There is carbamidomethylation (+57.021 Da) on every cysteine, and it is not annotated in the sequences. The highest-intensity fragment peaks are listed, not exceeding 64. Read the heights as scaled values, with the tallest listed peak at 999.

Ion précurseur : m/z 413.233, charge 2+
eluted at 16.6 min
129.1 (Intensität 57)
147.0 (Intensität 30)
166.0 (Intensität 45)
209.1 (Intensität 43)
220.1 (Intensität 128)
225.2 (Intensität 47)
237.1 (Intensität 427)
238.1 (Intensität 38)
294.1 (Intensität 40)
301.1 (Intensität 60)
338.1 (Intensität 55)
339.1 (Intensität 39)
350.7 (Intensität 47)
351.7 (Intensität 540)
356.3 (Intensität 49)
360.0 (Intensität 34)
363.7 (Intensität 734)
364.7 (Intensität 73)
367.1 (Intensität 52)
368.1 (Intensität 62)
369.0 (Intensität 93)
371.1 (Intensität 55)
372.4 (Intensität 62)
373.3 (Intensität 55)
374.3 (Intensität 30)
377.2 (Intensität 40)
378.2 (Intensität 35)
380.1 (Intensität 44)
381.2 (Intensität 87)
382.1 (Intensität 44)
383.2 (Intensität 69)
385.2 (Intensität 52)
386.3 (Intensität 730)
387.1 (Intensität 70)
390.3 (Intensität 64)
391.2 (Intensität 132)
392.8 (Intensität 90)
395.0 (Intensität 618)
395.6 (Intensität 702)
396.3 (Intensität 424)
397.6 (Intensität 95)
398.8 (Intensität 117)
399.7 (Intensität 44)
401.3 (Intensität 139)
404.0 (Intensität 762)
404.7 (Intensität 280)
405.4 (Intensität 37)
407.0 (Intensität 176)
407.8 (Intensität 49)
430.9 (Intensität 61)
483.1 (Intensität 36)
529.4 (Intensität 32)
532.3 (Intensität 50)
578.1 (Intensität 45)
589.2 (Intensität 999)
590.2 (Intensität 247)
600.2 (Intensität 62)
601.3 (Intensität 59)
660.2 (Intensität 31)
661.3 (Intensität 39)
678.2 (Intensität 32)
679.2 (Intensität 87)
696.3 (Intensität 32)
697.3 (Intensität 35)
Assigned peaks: y6 (589.2) | precursor-18(2+) (404.0) | y7(2+) (363.7) | b2 (237.1) | y6 isotope (590.2) | b7 (679.2) | y5 (532.3) | b6 (578.1) | a2 (209.1) | b3 (294.1) | b7-18 (661.3) | y1 (147.0)
Best hit: VHGGNITK
Match confidence: almost certain, 98%
Mods: none; Bond coverage: 5 of 7; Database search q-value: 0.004; Protein: H(+)/Cl(-) exchange transporter ClcA (clcA, P58244); Location: 283-290; Precursor neutral mass: 824.451 Da

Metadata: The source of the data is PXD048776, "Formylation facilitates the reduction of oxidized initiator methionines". The sample was prepared from Escherichia coli. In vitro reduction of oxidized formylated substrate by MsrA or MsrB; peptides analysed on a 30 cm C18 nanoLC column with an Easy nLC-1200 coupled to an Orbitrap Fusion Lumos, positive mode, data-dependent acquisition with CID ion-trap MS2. Recorded for this sample: method: C18 nanoLC, Orbitrap Fusion Lumos, positive mode, DDA CID. Cleaved with trypsin. Spectra were acquired by CID fragmentation. Fragment masses are of low resolution, good to about 0.5 m/z.